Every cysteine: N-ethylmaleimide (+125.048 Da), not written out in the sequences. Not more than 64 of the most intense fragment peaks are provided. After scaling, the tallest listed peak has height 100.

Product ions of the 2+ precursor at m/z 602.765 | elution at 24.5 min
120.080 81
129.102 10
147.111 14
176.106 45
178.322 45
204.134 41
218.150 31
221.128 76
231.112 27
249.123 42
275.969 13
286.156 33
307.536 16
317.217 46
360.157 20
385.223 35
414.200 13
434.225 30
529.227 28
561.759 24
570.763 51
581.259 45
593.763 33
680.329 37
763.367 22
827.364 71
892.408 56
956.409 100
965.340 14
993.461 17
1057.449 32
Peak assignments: y8 = 956.409; immonium F = 120.080; a2 = 221.128; y7 = 827.364; y8-CH4SO = 892.408; parent-CH4SO(2+) = 570.763; y5 = 581.259; b2 = 249.123; y2 = 204.134; y6 = 680.329; parent-H2O(2+) = 593.763; y9 = 1057.449; y4 = 434.225; y9(2+) = 529.227; b2-H2O = 231.112; y7-CH4SO = 763.367; b3-H2O = 360.157; y9-CH4SO = 993.461; y1 = 147.111; y1-H2O = 129.102
Likeliest peptide: FTEM[Oxidation]VM[Oxidation]TEGK
Probability correct: 99%
Modified residues: oxidation on M4 and oxidation on M6 | Share of listed intensity explained: 73% | Bonds covered: 8 of 9 | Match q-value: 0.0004 | Neutral mass: 1203.515 Da

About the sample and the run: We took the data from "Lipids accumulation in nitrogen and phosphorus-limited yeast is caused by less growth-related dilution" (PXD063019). The study's record names Yarrowia lipolytica and Rhodotorula toruloides. Conditions of this sample: strain: IFO0880; material: cells; method: label-free data-dependent acquisition, Orbitrap Fusion Lumos. The peptides come from proteins digested with trypsin. Peptide fragmentation: HCD.